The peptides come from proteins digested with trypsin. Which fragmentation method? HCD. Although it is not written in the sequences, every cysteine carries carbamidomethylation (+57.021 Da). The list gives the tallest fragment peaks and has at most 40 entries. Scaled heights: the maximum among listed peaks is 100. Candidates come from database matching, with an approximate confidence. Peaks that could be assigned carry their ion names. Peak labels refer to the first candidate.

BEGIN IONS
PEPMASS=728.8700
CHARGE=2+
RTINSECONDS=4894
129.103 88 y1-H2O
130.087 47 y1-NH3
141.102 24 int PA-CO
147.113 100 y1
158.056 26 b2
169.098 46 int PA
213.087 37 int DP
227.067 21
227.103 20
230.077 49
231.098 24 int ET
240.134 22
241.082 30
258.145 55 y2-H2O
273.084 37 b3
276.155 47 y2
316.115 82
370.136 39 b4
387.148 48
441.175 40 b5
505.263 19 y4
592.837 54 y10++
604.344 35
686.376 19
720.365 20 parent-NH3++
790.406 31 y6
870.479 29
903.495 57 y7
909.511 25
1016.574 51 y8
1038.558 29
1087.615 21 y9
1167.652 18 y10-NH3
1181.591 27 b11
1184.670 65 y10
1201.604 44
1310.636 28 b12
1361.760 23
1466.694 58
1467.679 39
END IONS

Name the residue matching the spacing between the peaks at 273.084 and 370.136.
The peaks are 97.052 apart, matching proline (P) with residue mass 97.053.

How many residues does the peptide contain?
13 amino acid residues.

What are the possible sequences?
(carb)-GGDPALIRETQEK
Conf.: probable, 90%

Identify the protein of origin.
Serine--tRNA ligase, cytoplasmic (SARS1, P49591), residues 13 to 25.